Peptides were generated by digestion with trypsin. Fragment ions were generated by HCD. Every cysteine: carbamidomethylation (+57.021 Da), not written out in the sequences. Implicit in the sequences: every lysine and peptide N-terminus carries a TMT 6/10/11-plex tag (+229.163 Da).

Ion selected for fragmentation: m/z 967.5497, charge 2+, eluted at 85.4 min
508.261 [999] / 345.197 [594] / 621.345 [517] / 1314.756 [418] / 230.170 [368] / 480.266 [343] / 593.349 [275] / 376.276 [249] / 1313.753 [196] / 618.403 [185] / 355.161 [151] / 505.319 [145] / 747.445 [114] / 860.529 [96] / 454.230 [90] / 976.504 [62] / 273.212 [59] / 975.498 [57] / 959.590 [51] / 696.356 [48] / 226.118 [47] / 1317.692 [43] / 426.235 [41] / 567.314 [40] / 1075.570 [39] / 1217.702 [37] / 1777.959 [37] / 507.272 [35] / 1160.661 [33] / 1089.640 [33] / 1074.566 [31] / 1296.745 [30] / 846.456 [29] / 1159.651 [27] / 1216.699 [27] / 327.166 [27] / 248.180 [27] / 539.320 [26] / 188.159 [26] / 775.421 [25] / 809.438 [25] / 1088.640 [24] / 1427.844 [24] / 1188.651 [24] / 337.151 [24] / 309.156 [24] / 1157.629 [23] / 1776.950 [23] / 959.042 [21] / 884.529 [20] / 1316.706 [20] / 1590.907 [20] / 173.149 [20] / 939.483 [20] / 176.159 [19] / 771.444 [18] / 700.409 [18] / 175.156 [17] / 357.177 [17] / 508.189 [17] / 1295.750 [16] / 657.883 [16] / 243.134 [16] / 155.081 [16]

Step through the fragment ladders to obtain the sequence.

The precursor sits at m/z 967.5497 with charge 2+, so the neutral mass is 1933.085 Da.

y series, read from the C-terminus, beginning at water plus a proton (19.018):
y1 376.276: +357.258 = K(+229.16)
y2 505.319: +129.043 = E
y3 618.403: +113.084 = L/I
y4 747.445: +129.042 = E
y5 860.529: +113.084 = L/I
y6 959.590: +99.061 = V
y7 1088.640: +129.050 = E
y? 1216.699: +128.059 = perhaps Q, or A + G (order unknown)
y? 1313.753: +97.054 = P
From the final y ion to the whole peptide (MH+): 620.34 = a stretch of undetermined residues

b series, read from the N-terminus, beginning at a proton (1.007):
b1 345.197: +344.190 = D with the terminal +229.16
b2 508.261: +163.064 = Y
b3 621.345: +113.084 = L/I
b5 775.421: +154.076 = perhaps G + P (order unknown)
b6 846.456: +71.035 = A
b7 975.498: +129.042 = E
b8 1074.566: +99.068 = V
b10 1316.706: +242.140 = perhaps E + L/I (order unknown)
From the last b ion to the whole peptide (MH+, less water): 599.38 = a stretch of undetermined residues

From b 775.421, y 1216.699 and the neutral mass: 57.02 = G

Match: DYIPGAEVLELEK, calculated mass 1933.081 Da. Caveat: nothing in these steps tells L from I.

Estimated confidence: 0.99
Assigned peaks: internal-PG at 155.081 | internal-PGA at 226.118 | cleaved tag at 230.170 | internal-LE at 243.134 | b1 at 345.197 | internal-PGAE at 355.161 | internal-GAEV at 357.177 | y1 at 376.276 | internal-PGAEV at 454.230 | a2 at 480.266 | y2 at 505.319 | b2 at 508.261 | internal-PGAEVL at 567.314 | a3 at 593.349 | y3 at 618.403 | b3 at 621.345 | y4 at 747.445 | b5 at 775.421 | b6 at 846.456 | y5 at 860.529 | precursor-NH3++ at 959.042 | y6 at 959.590 | b7 at 975.498 | b7 isotope at 976.504 | b8 at 1074.566 | b8 isotope at 1075.570 | y7 at 1088.640 | y7 isotope at 1089.640 | y9 at 1216.699 | y9 isotope at 1217.702 | y10-H2O at 1295.750 | y10 at 1313.753 | b10 at 1316.706